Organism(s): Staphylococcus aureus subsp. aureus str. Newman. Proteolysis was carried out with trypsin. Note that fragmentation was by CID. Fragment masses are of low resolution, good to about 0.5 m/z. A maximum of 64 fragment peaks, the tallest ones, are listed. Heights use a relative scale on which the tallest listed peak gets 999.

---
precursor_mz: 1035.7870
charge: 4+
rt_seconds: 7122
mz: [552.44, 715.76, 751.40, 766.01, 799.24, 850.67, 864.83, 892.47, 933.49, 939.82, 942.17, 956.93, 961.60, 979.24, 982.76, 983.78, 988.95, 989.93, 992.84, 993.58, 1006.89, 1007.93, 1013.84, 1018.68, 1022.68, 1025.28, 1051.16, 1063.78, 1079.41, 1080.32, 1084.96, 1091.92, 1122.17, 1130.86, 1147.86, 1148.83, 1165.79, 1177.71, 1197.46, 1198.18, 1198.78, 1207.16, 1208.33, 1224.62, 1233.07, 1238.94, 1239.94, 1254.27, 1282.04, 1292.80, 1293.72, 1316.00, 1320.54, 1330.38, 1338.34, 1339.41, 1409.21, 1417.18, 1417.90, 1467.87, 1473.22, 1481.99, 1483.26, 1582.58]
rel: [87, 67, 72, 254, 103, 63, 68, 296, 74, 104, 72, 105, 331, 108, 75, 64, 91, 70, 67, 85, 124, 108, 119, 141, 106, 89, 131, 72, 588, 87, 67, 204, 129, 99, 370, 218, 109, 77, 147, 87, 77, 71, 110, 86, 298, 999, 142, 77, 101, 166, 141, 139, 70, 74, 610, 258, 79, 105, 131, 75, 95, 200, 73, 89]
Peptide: DAIKPNLVQSIEGTPALVHGGPFANIAHGC(+57.02)NSILATETAR [0.90]
Calculated mass: 4139.1222 Da | Precursor mass error: -0.8 ppm | Share of listed intensity explained: 25% | Bond coverage: 8 of 39 | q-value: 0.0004 | Source protein: Formate--tetrahydrofolate ligase (fhs, A6QHR5) | Protein positions: 250-289 | Stretches of unproven order: D1-E12, G13-T14, P15-L17, G20-A24, N25-H28, G29-N31, S32-R40
Fragment annotation:
961.60 → y9+
1292.80 → y12+ +GC(+57.02)N
1079.41 → y21++
1147.86 → y22++ +H
1197.46 → y23++ +V
892.47 → y26+++ +PAL
1417.18 → y28++ +GT
992.84 → b19++
1207.16 → b24++
1198.18 → b24-H2O++
1293.72 → y12+ M+1